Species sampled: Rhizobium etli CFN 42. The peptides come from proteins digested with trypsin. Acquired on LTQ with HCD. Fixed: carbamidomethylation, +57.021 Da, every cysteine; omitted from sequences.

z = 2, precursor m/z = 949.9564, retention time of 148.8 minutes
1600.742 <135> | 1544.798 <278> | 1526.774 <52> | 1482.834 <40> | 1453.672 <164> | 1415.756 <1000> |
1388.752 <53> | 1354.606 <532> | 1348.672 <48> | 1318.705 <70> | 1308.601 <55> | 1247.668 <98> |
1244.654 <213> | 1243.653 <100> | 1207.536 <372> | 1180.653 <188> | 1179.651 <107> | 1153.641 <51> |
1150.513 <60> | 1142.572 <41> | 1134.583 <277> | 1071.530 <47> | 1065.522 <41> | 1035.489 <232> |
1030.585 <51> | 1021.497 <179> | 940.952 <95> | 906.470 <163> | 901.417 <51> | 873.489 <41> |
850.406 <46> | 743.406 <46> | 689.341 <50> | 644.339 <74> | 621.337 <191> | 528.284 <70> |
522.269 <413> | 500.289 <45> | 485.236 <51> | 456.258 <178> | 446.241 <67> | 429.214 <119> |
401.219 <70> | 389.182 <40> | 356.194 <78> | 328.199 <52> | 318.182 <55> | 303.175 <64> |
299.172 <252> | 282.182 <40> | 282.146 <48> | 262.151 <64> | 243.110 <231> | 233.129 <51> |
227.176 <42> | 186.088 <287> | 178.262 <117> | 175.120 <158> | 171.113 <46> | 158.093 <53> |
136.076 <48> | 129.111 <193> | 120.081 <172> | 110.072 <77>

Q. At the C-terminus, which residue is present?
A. Arginine, i.e. R.

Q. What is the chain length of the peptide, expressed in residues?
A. Residues: 17.

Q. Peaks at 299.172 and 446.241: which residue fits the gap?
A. Peak-to-peak difference 147.069; matches phenylalanine (F), residue mass 147.068.

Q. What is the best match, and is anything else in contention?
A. QGIFVFGDGQNDVPYSR (99%)

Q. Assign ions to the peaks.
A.
imm(F)	120.081
imm(Y)	136.076
a2	158.093
GI internal	171.113
y1	175.120
b2	186.088
QN internal	243.110
y2	262.151
b3-NH3	282.146
b3	299.172
GIF internal	318.182
b4-NH3	429.214
b4	446.241
y4	522.269
b5-NH3	528.284
y5	621.337
y7	850.406
precursor-H2O(2+)	940.952
y9	1035.489
y10	1150.513
y11	1207.536
y12	1354.606
y13	1453.672
y14	1600.742

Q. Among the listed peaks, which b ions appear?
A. b2, b3 and b4.

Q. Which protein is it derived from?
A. Hypothetical conserved protein (RHE_PE00362, Q2K101), residues 204 to 220.

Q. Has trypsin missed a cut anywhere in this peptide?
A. It has none.